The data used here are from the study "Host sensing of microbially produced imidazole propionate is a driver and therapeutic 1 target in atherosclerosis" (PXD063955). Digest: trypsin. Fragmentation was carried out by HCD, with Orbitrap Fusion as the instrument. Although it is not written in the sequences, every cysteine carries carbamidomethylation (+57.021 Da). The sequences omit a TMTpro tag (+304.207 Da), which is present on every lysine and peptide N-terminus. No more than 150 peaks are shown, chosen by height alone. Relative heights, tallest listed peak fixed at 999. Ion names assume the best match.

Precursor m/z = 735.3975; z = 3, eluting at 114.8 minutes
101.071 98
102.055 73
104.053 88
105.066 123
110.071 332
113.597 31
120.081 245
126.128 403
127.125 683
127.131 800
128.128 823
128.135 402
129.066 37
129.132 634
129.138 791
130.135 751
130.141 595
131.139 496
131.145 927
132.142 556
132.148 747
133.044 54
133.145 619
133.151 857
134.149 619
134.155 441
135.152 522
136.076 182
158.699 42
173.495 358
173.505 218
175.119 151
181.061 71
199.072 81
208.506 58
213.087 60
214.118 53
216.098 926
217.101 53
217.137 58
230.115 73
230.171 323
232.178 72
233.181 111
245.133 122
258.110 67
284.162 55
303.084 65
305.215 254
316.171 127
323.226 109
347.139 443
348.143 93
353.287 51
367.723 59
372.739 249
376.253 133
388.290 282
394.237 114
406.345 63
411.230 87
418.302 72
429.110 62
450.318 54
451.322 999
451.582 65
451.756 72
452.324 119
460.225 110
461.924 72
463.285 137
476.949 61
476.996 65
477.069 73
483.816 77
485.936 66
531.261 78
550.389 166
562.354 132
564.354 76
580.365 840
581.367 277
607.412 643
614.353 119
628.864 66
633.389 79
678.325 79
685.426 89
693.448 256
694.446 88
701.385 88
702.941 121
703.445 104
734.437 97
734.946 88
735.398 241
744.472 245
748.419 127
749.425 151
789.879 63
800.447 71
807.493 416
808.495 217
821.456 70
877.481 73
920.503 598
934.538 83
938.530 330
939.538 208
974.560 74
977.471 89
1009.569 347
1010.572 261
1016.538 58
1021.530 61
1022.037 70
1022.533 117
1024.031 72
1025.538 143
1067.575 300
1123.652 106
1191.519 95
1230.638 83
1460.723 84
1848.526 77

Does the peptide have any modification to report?
Modifications to report: none.

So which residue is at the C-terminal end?
Lysine, K.

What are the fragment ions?
451.32 [y1 +K] | 550.39 [y2 +V] | 607.41 [y3 +G] | 744.47 [y4 +H] | 372.74 [y4^2+] | 974.56 [y6 +TE] | 376.25 [b1 +A] | 463.29 [b2 +S] | 633.39 [b4 +LG] | 920.50 [b7 +TAD] | 1067.58 [b8 +F] | 1230.64 [b9 +Y] | 1460.72 [b11 +TE] | 735.40 [parent^3+] | 230.12 [GTA internal] | 102.06 [immonium E] | 110.07 [immonium H] | 120.08 [immonium F] | 136.08 [immonium Y] | 305.22 [intact tag] | 126.13 [tag reporter] | 127.13 [tag reporter] | 127.13 [tag reporter] | 128.13 [tag reporter] | 128.14 [tag reporter] | 129.13 [tag reporter] | 129.14 [tag reporter] | 130.14 [tag reporter] | 130.14 [tag reporter] | 131.14 [tag reporter] | 131.15 [tag reporter] | 132.14 [tag reporter] | 132.15 [tag reporter] | 133.15 [tag reporter] | 133.15 [tag reporter] | 134.15 [tag reporter] | 134.16 [tag reporter] | 135.15 [tag reporter] | 452.32 [y1 isotope]

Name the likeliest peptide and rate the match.
ASLGTADFYTEHGVK (very high)

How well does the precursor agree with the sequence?
m/z calculated: 735.3996. Resulting error: -2.9 ppm.

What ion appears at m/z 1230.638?
m/z 1230.638 corresponds to b9, i.e. the first 9 residues (ASLGTADFY), charge 1+.

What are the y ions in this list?
y1, y2, y3, y4 and y6.